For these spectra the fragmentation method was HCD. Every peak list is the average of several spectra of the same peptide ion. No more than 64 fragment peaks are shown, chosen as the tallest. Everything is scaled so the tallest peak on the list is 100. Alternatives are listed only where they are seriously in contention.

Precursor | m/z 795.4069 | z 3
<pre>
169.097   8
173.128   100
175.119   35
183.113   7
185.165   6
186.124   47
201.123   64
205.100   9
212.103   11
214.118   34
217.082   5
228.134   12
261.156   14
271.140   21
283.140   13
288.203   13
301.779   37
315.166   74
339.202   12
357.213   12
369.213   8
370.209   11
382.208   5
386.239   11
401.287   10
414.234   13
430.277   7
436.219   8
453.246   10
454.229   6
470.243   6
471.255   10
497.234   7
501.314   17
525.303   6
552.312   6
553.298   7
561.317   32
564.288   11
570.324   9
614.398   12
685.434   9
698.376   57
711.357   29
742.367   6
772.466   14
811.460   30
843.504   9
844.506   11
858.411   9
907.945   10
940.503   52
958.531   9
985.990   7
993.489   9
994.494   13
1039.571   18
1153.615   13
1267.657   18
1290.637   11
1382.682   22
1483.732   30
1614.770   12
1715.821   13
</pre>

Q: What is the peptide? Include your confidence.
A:
1. SLNVGVVTMTDNNVEIHC(+57.02)LIR (0.99)

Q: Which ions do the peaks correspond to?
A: 173.128 a2; 315.166 b3; 201.123 b2; 698.376 y5; 940.503 y7; 186.124 int NV-CO; 175.119 y1; 214.118 int NV; 561.317 y4; 811.460 y6; 1483.732 y12; 1382.682 y11; 271.140 int NVG; 1039.571 y8; 1267.657 y10; 1715.821 y14; 414.234 b4; 1153.615 y9; 288.203 y2; 1614.770 y13; 357.213 int GVVT; 228.134 int LN; 386.239 a4; 370.209 int NVGV; 471.255 b5; 907.945 y15 2+; 401.287 y3; 453.246 b5-H2O; 858.411 y14 2+; 570.324 b6; 183.113 b2-H2O; 985.990 y17 2+; 553.298 b6-NH3; 742.367 y12 2+; 454.229 b5-NH3; 552.312 b6-H2O; 217.082 int TD